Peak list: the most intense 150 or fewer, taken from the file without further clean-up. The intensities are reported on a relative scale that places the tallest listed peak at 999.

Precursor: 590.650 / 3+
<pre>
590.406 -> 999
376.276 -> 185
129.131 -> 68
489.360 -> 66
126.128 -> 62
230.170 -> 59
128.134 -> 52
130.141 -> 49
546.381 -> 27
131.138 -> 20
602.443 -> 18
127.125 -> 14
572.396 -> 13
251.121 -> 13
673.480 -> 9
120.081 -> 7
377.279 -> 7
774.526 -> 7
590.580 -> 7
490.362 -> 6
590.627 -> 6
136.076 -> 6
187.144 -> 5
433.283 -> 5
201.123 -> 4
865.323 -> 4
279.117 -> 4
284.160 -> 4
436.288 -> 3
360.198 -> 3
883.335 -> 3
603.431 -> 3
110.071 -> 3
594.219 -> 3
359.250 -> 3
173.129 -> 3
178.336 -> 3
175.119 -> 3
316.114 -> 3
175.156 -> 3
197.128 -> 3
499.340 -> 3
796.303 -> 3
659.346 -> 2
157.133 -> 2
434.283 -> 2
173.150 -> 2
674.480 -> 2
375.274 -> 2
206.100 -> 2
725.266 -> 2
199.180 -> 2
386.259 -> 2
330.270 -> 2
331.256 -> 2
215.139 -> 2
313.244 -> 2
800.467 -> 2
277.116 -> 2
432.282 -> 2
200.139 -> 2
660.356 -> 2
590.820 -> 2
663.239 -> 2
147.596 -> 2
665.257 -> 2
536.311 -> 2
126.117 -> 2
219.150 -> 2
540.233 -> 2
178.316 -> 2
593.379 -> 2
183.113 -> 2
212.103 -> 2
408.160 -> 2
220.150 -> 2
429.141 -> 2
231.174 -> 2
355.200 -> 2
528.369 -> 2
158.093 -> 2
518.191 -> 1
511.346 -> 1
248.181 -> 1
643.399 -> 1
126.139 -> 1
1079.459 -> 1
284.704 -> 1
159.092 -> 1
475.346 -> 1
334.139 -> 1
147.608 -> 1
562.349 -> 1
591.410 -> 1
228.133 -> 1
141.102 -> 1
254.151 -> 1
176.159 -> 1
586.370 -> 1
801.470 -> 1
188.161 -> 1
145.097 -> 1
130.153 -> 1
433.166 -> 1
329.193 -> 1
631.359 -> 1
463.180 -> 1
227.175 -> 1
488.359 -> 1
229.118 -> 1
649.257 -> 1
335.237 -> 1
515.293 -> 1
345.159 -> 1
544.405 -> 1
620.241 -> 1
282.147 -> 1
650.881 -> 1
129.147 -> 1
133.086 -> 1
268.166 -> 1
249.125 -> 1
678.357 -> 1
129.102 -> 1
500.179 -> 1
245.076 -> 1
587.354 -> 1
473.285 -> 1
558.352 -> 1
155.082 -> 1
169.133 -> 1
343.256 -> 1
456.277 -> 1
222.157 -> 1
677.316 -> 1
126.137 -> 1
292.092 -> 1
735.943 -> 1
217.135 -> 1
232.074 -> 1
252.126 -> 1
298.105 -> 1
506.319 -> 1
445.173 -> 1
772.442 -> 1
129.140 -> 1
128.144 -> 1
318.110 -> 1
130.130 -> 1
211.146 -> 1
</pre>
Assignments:
ion	m/z
y_1	376.28
y_2	489.36
y_3	602.44
y_4	673.48
y_5	774.53
b_2	279.12
b_3	408.16
b_5	594.22
b_6	725.27
b_7	796.30
b_8	883.34
y_1-NH3	359.25
b_8-H2O	865.32
b_10-H2O	1079.46
a_2	251.12
int. SL-CO	173.13
int. SL-H2O	183.11
int. LT-CO	187.14
int. LT-H2O	197.13
int. IL-CO	199.18
int. SL	201.12
int. LT	215.14
int. IL	227.18
int. EGE-H2O	298.11
int. EGE	316.11
int. GEM	318.11
int. FEG	334.14
int. FEGE	463.18
immonium F	120.08
whole tag	230.17
tag reporter	126.12
tag reporter	126.13
tag reporter	126.14
tag reporter	127.13
tag reporter	128.13
tag reporter	129.13
tag reporter	129.14
tag reporter	130.13
tag reporter	130.14
tag reporter	131.14
whole tag iso1	231.17
a_2 iso1	252.13
y_1 iso1	377.28
y_2 iso1	490.36
y_4 iso1	674.48
Suggested sequence: MFEGEMASLTAILK(tmt)
Chance of being right: 99%
Mods: a TMT 6/10/11-plex tag on K14; Formula: C76[13C]4H133N16[15N]O23S2; Calculated monoisotopic mass: 1768.9306 Da; Bonds covered: 11 of 13; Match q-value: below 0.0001; Source protein: Ketosamine-3-kinase (FN3KRP, Q9HA64); Order not shown by the fragments: M1-F2, G4-E5

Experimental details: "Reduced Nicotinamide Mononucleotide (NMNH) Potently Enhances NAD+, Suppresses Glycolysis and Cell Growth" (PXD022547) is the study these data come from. Origin (species): Homo sapiens. The sample: material: cultured cells. Enzyme: trypsin. Tandem mass spectra were obtained on Orbitrap Fusion Lumos by means of HCD fragmentation.